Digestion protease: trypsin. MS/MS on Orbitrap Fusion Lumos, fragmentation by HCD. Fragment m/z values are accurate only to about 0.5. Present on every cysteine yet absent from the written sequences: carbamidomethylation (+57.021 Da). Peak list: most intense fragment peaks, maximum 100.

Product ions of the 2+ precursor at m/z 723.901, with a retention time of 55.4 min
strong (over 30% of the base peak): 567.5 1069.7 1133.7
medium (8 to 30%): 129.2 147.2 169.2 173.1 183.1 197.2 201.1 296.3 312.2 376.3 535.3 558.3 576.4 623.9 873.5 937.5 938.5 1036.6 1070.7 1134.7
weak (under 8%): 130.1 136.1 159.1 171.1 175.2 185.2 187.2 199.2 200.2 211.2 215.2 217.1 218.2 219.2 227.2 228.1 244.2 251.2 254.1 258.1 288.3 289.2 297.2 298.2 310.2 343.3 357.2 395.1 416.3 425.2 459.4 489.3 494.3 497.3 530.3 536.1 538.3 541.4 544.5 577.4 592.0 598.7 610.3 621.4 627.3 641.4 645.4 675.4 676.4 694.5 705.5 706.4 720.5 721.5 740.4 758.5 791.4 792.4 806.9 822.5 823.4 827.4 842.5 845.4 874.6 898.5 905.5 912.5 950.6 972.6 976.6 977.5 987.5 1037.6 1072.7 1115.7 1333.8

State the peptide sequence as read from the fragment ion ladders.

Precursor m/z = 723.901, charge = 2+, neutral mass = 1445.787 Da.

y series, read from the C-terminus, starting from water plus a proton (19.018):
y1 147.2: +128.2 = K/Q
y2 218.2: +71.0 = A
y3 289.2: +71.0 = A
y4 376.3: +87.1 = S
y5 489.3: +113.0 = L/I
y6 576.4: +87.1 = S
y7 675.4: +99.0 = V
y8 822.5: +147.1 = possibly F, or M(+15.99)
y9 937.5: +115.0 = D
y10 1036.6: +99.1 = V
y11 1133.7: +97.1 = P
y13 1333.8: +200.1 = perhaps A + E, or L/I + S, or T + V (order unknown)
Mass difference, last y ion to MH+: 113.0 = L/I

What the steps support is L{200.1}PVD{147.1}VSLSAA(K/Q); they leave the rest open. Read L as L or I.

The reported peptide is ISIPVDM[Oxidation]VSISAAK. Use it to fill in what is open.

SI accounts for the 200.1 gap (calc. 200.116).
M[Oxidation] accounts for the 147.1 gap (calc. 147.035).
Calculated mass 1445.780 Da; observed 1445.787 Da.

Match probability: 0.99
What each peak is: 129.2 = y1-H2O; 147.2 = y1; 173.1 = a2; 183.1 = b2-H2O; 200.2 = y2-H2O; 201.1 = b2; 218.2 = y2; 289.2 = y3; 296.3 = b3-H2O; 376.3 = y4; 489.3 = y5; 558.3 = y6-H2O or y11-H2O++; 567.5 = y11++; 576.4 = y6; 577.4 = y6 M+1; 623.9 = y12++; 675.4 = y7; 676.4 = y7 M+1; 822.5 = y8; 823.4 = y8 M+1; 937.5 = y9; 938.5 = y9 M+1; 1036.6 = y10; 1037.6 = y10 M+1; 1133.7 = y11; 1134.7 = y11 M+1; 1333.8 = y13